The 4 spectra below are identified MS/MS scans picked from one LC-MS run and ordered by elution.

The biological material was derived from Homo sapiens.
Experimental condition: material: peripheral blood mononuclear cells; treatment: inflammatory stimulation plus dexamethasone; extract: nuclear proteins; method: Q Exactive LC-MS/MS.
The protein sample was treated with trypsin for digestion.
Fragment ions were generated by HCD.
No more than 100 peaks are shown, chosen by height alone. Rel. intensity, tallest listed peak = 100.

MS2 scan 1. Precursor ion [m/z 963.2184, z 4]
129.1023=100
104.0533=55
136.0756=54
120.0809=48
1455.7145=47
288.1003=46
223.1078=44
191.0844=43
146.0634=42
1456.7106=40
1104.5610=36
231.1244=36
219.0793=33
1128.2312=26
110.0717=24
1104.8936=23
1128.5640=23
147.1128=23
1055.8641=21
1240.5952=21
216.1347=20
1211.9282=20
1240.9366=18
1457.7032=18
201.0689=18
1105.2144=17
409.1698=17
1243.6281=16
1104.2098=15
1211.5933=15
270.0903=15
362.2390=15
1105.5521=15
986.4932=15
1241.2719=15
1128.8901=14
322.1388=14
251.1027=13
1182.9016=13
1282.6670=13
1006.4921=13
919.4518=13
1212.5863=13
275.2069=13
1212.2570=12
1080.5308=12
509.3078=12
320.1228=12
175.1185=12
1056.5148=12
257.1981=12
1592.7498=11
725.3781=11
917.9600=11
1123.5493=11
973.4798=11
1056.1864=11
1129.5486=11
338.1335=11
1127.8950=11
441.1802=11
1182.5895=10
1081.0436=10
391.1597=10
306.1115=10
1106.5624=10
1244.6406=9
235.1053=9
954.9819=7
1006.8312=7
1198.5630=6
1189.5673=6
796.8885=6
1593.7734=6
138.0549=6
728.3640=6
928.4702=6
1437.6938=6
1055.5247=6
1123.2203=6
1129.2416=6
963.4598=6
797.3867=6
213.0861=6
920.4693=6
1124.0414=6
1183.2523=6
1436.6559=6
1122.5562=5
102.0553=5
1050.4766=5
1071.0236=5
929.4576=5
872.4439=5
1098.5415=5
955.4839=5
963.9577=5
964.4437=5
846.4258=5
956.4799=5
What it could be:
1. MSSYAFFVQTC(+57.02)REEHKKKHPDASVNFSEFSKK - strong
Mass error: +1.1 ppm | Explained intensity: 60%
Ion assignments: y1 (147.1128), y2 (275.2069), y3 (362.2390), y4 (509.3078), y6 (725.3781), y7 (872.4439), y8 (986.4932), y11 (1243.6281), y13 (1455.7145), y13 2+ (728.3640), y14 (1592.7498), y14 2+ (796.8885), y27 3+ (1104.2098), y28 3+ (1127.8950), b2 (219.0793), b3 (306.1115), b18 2+ (1129.5486), y1-H2O (129.1023), y2-H2O (257.1981), y13-H2O (1437.6938), b2-H2O (201.0689), b3-H2O (288.1003), b19-NH3 2+ (1189.5673), a2 (191.0844), PD internal (213.0861), SK internal (216.1347), SY-CO internal (223.1078), YA internal (235.1053), SY internal (251.1027), SSY-H2O internal (320.1228), SYA internal (322.1388), SSY internal (338.1335), SSYA internal (409.1698), immonium E (102.0553), immonium M (104.0533), immonium H (110.0717), immonium F (120.0809), immonium Y (136.0756), y14 2+ iso1 (797.3867), y28 3+ iso1 (1128.2312), y28 3+ iso2 (1128.5640), y28 3+ iso3 (1128.8901), y11 iso1 (1244.6406), y13 iso1 (1456.7106), y13 iso2 (1457.7032)

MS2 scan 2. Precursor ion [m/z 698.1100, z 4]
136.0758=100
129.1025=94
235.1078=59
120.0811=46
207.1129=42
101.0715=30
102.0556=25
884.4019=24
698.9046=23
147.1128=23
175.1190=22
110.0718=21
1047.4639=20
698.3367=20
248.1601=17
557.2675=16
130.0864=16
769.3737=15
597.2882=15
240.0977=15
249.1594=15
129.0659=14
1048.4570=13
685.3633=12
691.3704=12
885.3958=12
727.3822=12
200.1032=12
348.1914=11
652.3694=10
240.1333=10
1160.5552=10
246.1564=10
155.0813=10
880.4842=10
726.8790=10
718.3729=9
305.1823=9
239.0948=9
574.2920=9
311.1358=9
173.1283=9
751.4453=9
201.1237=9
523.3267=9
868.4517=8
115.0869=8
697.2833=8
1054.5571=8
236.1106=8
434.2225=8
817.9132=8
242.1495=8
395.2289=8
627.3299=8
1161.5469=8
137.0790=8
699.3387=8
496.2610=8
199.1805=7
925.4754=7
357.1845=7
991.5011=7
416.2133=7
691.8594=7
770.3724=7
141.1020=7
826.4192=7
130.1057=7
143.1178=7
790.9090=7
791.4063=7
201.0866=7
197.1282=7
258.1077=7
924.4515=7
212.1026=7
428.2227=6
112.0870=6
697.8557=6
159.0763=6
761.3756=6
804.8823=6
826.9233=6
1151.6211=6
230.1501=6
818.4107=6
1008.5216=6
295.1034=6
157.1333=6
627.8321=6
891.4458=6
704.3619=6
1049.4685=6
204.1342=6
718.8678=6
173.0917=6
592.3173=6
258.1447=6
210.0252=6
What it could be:
1. RAEAEKQLQQAQAAGAEQEVEKFTK isolated at M+1 - strong
Explained intensity: 42%
Ion assignments: y1 (147.1128), y2 (248.1601), y3 (395.2289), y4 (523.3267), y5 (652.3694), y6 (751.4453), y7 (880.4842), y8 (1008.5216), y13 2+ (704.3619), b3 (357.1845), b4 (428.2227), b5 (557.2675), b6 (685.3633), b9 (1054.5571), b11 2+ (627.3299), b12 2+ (691.3704), b13 2+ (726.8790), b15 2+ (790.9090), b16 2+ (826.4192), y1-H2O (129.1025), y1-NH3 (130.0864), y2-H2O (230.1501), y8-NH3 (991.5011), y8-NH3 2+ (496.2610), b13-NH3 2+ (718.3729), b16-NH3 2+ (817.9132), p 4+ (697.8557), AAG internal (200.1032), GAE-H2O internal (240.0977), GAE internal (258.1077), immonium Q (101.0715), immonium E (102.0556), immonium R-NH3 (112.0870), immonium F (120.0811), y1-H2O iso1 (130.1057), b11 2+ iso1 (627.8321), b13-NH3 2+ iso1 (718.8678), b13 2+ iso1 (727.3822), b15 2+ iso1 (791.4063), b16-NH3 2+ iso1 (818.4107), b16 2+ iso1 (826.9233)

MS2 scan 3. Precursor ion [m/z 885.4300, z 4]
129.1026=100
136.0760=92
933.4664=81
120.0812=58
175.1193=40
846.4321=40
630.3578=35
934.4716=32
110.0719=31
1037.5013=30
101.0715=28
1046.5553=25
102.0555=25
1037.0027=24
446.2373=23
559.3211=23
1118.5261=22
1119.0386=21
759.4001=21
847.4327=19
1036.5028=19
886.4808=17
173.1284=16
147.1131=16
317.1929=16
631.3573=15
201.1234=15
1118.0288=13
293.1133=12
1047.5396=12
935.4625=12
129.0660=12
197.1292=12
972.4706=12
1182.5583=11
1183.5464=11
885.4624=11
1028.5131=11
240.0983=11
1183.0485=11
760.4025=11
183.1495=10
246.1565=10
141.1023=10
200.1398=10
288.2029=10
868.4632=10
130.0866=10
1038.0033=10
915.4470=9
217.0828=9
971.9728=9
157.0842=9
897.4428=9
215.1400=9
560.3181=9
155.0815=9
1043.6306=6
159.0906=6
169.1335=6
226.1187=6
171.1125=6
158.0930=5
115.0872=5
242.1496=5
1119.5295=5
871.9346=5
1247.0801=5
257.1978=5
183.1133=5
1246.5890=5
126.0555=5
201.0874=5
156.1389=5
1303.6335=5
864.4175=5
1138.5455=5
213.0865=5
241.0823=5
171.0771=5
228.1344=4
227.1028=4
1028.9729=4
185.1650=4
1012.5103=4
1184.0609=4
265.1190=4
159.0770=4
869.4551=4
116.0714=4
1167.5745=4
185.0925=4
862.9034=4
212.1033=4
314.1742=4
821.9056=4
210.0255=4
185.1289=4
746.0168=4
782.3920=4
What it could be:
1. KKAKVDEFPLC(+57.02)GHMVSDEYEQLSSEALEAAR isolated at M+1 - strong
Explained intensity: 71%
Ion assignments: y1 (175.1193), y2 (246.1565), y3 (317.1929), y4 (446.2373), y5 (559.3211), y6 (630.3578), y7 (759.4001), y8 (846.4321), y9 (933.4664), y10 (1046.5553), b2 (257.1978), b2 2+ (129.1026), b17 2+ (971.9728), b18 2+ (1036.5028), b19 2+ (1118.0288), b20 2+ (1182.5583), b21 2+ (1246.5890), y1-NH3 (158.0930), y9-H2O (915.4470), LS-CO internal (173.1284), LS-H2O internal (183.1133), AL internal (185.1289), KA internal (200.1398), EA internal (201.0874), LS internal (201.1234), SE internal (217.0828), QL internal (242.1496), EY-CO internal (265.1190), EY internal (293.1133), EAL internal (314.1742), immonium Q (101.0715), immonium E (102.0555), immonium H (110.0719), immonium F (120.0812), immonium Y (136.0760), y6 iso1 (631.3573), y7 iso1 (760.4025), y8 iso1 (847.4327), y9 iso1 (934.4716), b17 2+ iso1 (972.4706), b18 2+ iso1 (1037.0027), b18 2+ iso2 (1037.5013), b18 2+ iso3 (1038.0033), b19 2+ iso1 (1118.5261), b21 2+ iso1 (1247.0801)

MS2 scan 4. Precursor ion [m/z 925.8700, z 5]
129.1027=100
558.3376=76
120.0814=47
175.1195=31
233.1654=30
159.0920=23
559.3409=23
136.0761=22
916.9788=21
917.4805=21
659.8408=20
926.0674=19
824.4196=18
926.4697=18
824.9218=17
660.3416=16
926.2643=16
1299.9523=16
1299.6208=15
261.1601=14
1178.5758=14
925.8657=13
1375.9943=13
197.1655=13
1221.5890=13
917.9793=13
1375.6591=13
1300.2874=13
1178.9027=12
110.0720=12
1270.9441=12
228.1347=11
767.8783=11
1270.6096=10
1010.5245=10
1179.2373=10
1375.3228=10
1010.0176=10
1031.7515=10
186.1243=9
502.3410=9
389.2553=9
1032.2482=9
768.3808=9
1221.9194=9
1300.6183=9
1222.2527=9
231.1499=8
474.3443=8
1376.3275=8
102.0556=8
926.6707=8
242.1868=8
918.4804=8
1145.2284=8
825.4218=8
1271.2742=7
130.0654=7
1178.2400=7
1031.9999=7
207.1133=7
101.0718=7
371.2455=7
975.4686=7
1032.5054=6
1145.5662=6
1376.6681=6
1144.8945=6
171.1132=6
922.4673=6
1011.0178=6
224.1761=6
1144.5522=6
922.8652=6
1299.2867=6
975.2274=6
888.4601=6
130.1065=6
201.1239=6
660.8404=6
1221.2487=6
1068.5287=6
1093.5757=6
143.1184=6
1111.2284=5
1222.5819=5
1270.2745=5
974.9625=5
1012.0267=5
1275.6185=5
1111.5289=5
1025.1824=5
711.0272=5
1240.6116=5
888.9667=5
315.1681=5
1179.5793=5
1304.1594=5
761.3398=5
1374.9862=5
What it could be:
1. KLFIGGLSFETTEESLRNYYEQWGKLTDC(+57.02)VVMRDPASKR isolated at M+1 - strong
Explained intensity: 68%
Ion assignments: y1 (175.1195), y5 (558.3376), y11 2+ (659.8408), y13 2+ (767.8783), y14 2+ (824.4196), y15 2+ (888.4601), y16 2+ (916.9788), y17 2+ (1010.0176), y28 3+ (1144.5522), y29 3+ (1178.2400), y30 3+ (1221.2487), y31 3+ (1270.2745), y32 3+ (1299.2867), y35 3+ (1374.9862), b2 (242.1868), b3 (389.2553), b4 (502.3410), b2-H2O (224.1761), b3-H2O (371.2455), b3-H2O 2+ (186.1243), a4 (474.3443), IG-CO internal (143.1184), IG internal (171.1132), LS internal (201.1239), IGG internal (228.1347), LF-CO internal (233.1654), LF internal (261.1601), GGLS internal (315.1681), immonium Q (101.0718), immonium E (102.0556), immonium F (120.0814), immonium Y (136.0761), immonium W (159.0920), y5 iso1 (559.3409), y11 2+ iso1 (660.3416), y11 2+ iso2 (660.8404), y13 2+ iso1 (768.3808), y14 2+ iso1 (824.9218), y14 2+ iso2 (825.4218), y15 2+ iso1 (888.9667), y16 2+ iso1 (917.4805), y16 2+ iso2 (917.9793), y16 2+ iso3 (918.4804), y17 2+ iso1 (1010.5245), y17 2+ iso2 (1011.0178), y28 3+ iso1 (1144.8945), y28 3+ iso2 (1145.2284), y28 3+ iso3 (1145.5662), y29 3+ iso1 (1178.5758), y29 3+ iso2 (1178.9027), y29 3+ iso3 (1179.2373), y30 3+ iso1 (1221.5890), y30 3+ iso2 (1221.9194), y30 3+ iso3 (1222.2527), y31 3+ iso1 (1270.6096), y31 3+ iso2 (1270.9441), y31 3+ iso3 (1271.2742), y32 3+ iso1 (1299.6208), y32 3+ iso2 (1299.9523), y32 3+ iso3 (1300.2874), y35 3+ iso1 (1375.3228), y35 3+ iso2 (1375.6591), y35 3+ iso3 (1375.9943)